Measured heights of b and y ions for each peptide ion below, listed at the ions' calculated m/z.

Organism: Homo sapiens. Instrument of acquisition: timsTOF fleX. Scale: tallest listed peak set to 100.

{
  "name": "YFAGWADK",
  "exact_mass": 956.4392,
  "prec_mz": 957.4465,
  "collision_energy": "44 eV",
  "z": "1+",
  "peakList": {"333.177": [28, "y3"], "439.198": [22, "b4"], "519.256": [52, "y4"], "576.278": [21, "y5"], "647.315": [100, "y6"], "696.314": [11, "b6"], "794.383": [45, "y7"], "811.341": [56, "b7"]}
}

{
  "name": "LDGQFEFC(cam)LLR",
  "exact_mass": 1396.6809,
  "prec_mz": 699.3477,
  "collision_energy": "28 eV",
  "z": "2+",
  "peakList": {"288.203": [100, "y2"], "401.287": [51, "y3"], "414.198": [46, "b4"], "561.267": [27, "b5"], "708.386": [32, "y5"], "837.429": [50, "y6"], "984.497": [20, "y7"]}
}

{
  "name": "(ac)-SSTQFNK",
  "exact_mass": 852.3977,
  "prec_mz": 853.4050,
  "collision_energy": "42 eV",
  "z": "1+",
  "peakList": {"318.130": [39, "b3"], "408.224": [79, "y3"], "446.188": [100, "b4"], "536.283": [90, "y4"], "593.257": [80, "b5"], "637.330": [60, "y5"], "707.299": [53, "b6"], "724.362": [59, "y6"]}
}

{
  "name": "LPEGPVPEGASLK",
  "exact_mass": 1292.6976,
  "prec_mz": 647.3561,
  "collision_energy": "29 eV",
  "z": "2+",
  "peakList": {"340.187": [65, "b3"], "397.208": [48, "b4"], "593.329": [43, "b6"], "701.383": [100, "y7"], "819.425": [71, "b8"], "897.504": [62, "y9"], "954.525": [69, "y10"], "1083.568": [30, "y11"]}
}

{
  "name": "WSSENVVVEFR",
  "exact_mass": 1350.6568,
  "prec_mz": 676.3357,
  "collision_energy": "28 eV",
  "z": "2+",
  "peakList": {"274.119": [67, "b2"], "451.230": [31, "y3"], "649.367": [28, "y5"], "748.435": [33, "y6"], "862.478": [69, "y7"], "901.441": [97, "b8"], "991.521": [100, "y8"], "1078.553": [76, "y9"]}
}

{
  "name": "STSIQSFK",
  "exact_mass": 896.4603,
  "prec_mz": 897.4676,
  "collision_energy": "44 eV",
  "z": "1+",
  "peakList": {"381.213": [57, "y3"], "509.272": [74, "y4"], "517.262": [10, "b5"], "604.294": [69, "b6"], "622.356": [100, "y5"], "709.388": [40, "y6"], "751.362": [78, "b7"]}
}

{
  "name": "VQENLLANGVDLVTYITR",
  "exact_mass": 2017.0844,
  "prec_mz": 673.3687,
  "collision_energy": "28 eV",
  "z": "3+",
  "peakList": {"357.177": [26, "b3"], "389.251": [49, "y3"], "552.314": [53, "y4"], "584.304": [60, "b5"], "653.362": [100, "y5"], "697.388": [59, "b6"], "752.430": [62, "y6"], "865.514": [47, "y7"], "882.468": [22, "b8"], "895.986": [89, "y16(2+)"], "939.489": [57, "b9"], "980.541": [41, "y8"], "1038.558": [56, "b10"], "1136.631": [9, "y10"], "1153.585": [70, "b11"], "1266.669": [40, "b12"]}
}

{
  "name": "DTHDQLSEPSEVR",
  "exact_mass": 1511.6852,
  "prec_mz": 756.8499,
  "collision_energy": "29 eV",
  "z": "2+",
  "peakList": {"274.187": [64, "y2"], "354.141": [46, "b3"], "469.168": [64, "b4"], "490.262": [57, "y4"], "587.315": [100, "y5"], "710.310": [77, "b6"], "716.357": [53, "y6"], "797.342": [36, "b7"], "803.389": [47, "y7"], "916.473": [31, "y8"], "926.385": [40, "b8"], "1023.438": [64, "b9"], "1044.532": [45, "y9"], "1159.559": [24, "y10"], "1239.512": [61, "b11"]}
}

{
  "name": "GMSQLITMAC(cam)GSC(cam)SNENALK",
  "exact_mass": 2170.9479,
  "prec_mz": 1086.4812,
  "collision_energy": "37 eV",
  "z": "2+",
  "peakList": {"517.244": [83, "b5"], "630.328": [74, "b6"], "775.394": [91, "y7"], "933.453": [79, "b9"], "1022.457": [78, "y9"], "1079.479": [45, "y10"], "1239.509": [84, "y11"], "1310.546": [100, "y12"], "1542.635": [76, "y14"]}
}